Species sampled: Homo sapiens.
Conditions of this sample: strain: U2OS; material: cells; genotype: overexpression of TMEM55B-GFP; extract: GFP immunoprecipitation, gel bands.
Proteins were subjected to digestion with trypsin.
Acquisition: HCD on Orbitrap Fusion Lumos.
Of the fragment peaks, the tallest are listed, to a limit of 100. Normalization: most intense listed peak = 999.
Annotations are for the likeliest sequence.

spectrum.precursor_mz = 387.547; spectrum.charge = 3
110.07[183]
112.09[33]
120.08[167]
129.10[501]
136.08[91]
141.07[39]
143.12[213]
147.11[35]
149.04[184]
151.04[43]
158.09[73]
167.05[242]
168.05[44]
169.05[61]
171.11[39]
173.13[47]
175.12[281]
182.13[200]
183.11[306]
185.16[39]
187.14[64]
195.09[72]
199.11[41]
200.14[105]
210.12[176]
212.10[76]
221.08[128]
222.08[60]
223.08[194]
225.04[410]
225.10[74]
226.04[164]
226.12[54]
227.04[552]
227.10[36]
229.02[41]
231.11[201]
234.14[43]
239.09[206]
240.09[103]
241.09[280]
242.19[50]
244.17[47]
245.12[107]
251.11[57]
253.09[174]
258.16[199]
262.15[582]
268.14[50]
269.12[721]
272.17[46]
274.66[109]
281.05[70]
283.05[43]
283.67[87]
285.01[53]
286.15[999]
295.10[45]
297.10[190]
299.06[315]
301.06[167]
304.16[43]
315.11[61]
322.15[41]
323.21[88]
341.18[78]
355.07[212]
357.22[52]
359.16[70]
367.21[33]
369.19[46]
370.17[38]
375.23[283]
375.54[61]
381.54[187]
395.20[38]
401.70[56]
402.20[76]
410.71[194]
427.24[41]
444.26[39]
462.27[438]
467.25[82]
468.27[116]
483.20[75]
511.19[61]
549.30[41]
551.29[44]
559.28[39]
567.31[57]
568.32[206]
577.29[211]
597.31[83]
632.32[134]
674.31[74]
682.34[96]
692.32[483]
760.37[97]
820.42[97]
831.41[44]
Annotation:
| m/z | ion |
|---|---|
| 112.09 | imm. R-NH3 |
| 158.09 | y1-NH3 |
| 175.12 | y1 |
| 200.14 | a2 |
| 210.12 | b2-H2O |
| 245.12 | y2-NH3 |
| 262.15 | y2 |
| 283.67 | b5-H2O++ |
| 323.21 | b3-H2O |
| 341.18 | b6-H2O++ |
| 357.22 | y3-H2O |
| 359.16 | KDD internal |
| 375.23 | y3 |
| 381.54 | parent-H2O+++ |
| 401.70 | y7-H2O++ |
| 402.20 | y7-NH3++ |
| 410.71 | y7++ |
| 444.26 | y4-H2O |
| 462.27 | y4 |
| 467.25 | y8++ |
| 559.28 | y5-H2O |
| 567.31 | b5-NH3 |
| 577.29 | y5 |
| 674.31 | y6-H2O |
| 682.34 | b6-NH3 |
| 692.32 | y6 |
| 820.42 | y7 |
Leading candidate: QVLKDDSLSR
Assignment confidence: 99%
Modifications: none
Formula: C48H85N15O18
Protein: Inner nuclear membrane protein Man1 (LEMD3, Q9Y2U8)
Observed mass: 1159.619 Da
Residues the ladder does not order: Q1-V2